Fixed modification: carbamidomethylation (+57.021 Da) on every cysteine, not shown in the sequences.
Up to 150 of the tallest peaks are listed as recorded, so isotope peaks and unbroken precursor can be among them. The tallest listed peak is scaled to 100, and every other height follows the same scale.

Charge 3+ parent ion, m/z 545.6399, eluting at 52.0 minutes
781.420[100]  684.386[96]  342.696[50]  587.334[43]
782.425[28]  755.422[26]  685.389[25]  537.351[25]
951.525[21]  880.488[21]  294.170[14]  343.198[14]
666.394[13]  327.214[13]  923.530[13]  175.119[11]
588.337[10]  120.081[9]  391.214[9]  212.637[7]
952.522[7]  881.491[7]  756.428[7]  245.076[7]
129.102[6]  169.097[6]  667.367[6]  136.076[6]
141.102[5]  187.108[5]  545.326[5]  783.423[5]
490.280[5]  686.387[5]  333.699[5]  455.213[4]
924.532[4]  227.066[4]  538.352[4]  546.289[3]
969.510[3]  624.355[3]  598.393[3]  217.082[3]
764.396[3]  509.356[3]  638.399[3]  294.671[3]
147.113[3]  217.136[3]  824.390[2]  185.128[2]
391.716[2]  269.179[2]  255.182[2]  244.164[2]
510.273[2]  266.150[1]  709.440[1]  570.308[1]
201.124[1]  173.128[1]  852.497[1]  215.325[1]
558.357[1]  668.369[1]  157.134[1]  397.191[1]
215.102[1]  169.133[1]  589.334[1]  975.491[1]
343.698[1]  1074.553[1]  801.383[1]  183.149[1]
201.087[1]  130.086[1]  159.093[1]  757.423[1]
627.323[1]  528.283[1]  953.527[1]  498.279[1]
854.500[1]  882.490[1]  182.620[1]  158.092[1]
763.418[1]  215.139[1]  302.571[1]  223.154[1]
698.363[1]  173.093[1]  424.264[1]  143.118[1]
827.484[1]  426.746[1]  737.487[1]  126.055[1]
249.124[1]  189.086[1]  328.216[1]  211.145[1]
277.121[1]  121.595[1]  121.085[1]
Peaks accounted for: {"175.119": "y_1", "490.280": "y_4", "587.334": "y_5", "294.170": "y_5++", "684.386": "y_6", "342.696": "y_6++", "755.422": "y_7", "854.500": "y_8", "969.510": "y_9", "327.214": "b_3", "424.264": "b_4", "212.637": "b_4++", "537.351": "b_5", "269.179": "b_5++", "666.394": "b_6", "333.699": "b_6++", "781.420": "b_7", "391.214": "b_7++", "880.488": "b_8", "951.525": "b_9", "158.092": "y_1-NH3", "570.308": "y_5-NH3", "764.396": "b_7-NH3", "509.356": "a_5", "638.399": "a_6", "852.497": "a_8", "923.530": "a_9", "141.102": "int AP-CO", "169.097": "int AP", "183.149": "int LP-CO", "187.108": "int DV-CO", "211.145": "int LP", "215.102": "int DV", "217.082": "int ED-CO", "227.066": "int ED-H2O", "245.076": "int ED", "266.150": "int APP", "397.191": "int PPAM", "455.213": "int PLED", "510.273": "int PPAML", "294.671": "y_5++ isotope", "328.216": "b_3 isotope", "343.198": "y_6++ isotope", "343.698": "y_6++ 2nd isotope", "391.716": "b_7++ isotope", "538.352": "b_5 isotope", "588.337": "y_5 isotope", "685.389": "y_6 isotope", "686.387": "y_6 2nd isotope", "756.428": "y_7 isotope", "782.425": "b_7 isotope", "783.423": "b_7 2nd isotope", "881.491": "b_8 isotope", "882.490": "b_8 2nd isotope", "924.532": "a_9 isotope", "952.522": "b_9 isotope", "953.527": "b_9 2nd isotope"}
Leading candidate: RGLPLEDVAPPAMLR - very high, 99%
PTMs: none
Chemical formula: C72H123N21O20S
Calculated monoisotopic mass: 1633.8974 Da
Precursor mass error: +0.3 ppm
Explained intensity: 88%
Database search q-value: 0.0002
Taxon: Frankia alni
Stretches of unproven order: R1-L3, A12-L14

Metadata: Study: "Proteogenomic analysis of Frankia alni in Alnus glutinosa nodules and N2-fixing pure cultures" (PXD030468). Biological source: Frankia alni. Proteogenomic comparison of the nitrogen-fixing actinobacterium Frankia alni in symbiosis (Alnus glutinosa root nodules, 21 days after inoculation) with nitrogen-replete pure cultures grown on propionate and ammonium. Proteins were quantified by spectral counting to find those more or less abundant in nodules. Conditions of this sample: strain: ACN14a. Digestion enzyme: trypsin. MS used: Q Exactive HF.